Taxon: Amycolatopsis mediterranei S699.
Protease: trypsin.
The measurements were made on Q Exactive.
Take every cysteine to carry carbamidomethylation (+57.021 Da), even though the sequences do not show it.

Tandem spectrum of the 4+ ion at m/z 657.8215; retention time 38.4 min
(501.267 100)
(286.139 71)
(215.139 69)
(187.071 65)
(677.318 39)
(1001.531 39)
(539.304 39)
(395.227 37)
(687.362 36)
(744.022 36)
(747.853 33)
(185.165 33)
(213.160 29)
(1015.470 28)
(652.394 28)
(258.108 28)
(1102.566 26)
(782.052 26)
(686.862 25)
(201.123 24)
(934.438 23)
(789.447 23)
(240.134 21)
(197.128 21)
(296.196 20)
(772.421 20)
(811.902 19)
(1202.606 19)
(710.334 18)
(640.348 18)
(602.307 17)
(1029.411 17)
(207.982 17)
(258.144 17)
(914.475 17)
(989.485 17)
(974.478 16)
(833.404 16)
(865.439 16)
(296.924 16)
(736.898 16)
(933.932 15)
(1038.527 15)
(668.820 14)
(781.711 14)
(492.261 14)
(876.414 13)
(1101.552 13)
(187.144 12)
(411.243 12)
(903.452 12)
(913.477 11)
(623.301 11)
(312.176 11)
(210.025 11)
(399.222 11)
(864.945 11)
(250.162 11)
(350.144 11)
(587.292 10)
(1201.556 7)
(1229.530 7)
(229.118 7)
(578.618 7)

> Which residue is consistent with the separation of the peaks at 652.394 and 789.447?
The peaks are 137.053 apart, matching histidine (H) with residue mass 137.059.

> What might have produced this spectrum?
ADVLTVYDEKGTYGDPDHIQVHR
Confidence: near certain, 99%

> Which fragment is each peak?
y8^2 501.27; b3 286.14; int LT 215.14; b2 187.07; y17^3 677.32; y8 1001.53; y4 539.30; y6^2 395.23; y19^3 744.02; y13^2 747.85; int VL-28 185.17; int VL 213.16; y17^2 1015.47; y5 652.39; y20^3 iso1 782.05; int TV 201.12; y16^2 iso1 934.44; y6 789.45; int LT-18 197.13; y6-17 772.42; y14^2 811.90; y18^3 710.33; a3 258.14; y16^2 933.93; y11^2 668.82; y20^3 781.71; y8-18^2 492.26; y15^2 876.41; int LT-28 187.14; y3 411.24; y2 312.18; b4 399.22; int PDH 350.14; y10^2 587.29